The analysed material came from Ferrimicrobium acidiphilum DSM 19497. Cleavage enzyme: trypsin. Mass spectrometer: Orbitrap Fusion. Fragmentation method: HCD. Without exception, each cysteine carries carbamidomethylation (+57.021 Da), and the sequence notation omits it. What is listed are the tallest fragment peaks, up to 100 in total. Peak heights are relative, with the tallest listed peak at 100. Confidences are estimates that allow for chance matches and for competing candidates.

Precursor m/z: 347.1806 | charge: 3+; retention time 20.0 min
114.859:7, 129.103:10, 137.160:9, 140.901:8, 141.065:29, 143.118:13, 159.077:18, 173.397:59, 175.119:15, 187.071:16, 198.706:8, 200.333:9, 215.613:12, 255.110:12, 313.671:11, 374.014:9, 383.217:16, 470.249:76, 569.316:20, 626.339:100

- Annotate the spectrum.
  a2 at 159.077, y1 at 175.119, b2 at 187.071, y6²⁺ at 313.671, y3 at 383.217, y4 at 470.249, y5 at 569.316, y6 at 626.339

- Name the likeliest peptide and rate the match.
  ADGGIGVSAHR
How sure: 0.99
Lower-ranked matches: nothing close

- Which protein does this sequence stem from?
  Cytochrome aa3 subunit 3 (FEAC_24980, A0A0D8FRA8), residues 175 to 185.

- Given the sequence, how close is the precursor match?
  Expected m/z 347.1808; deviation -0.7 ppm.

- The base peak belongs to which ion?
  The peak at m/z 626.339 is assigned to y6, which represents the last 6 residues (GVSAHR), charge 1+.

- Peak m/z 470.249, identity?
  Ion y4 is the peak at m/z 470.249: the last 4 residues (SAHR), charge 1+.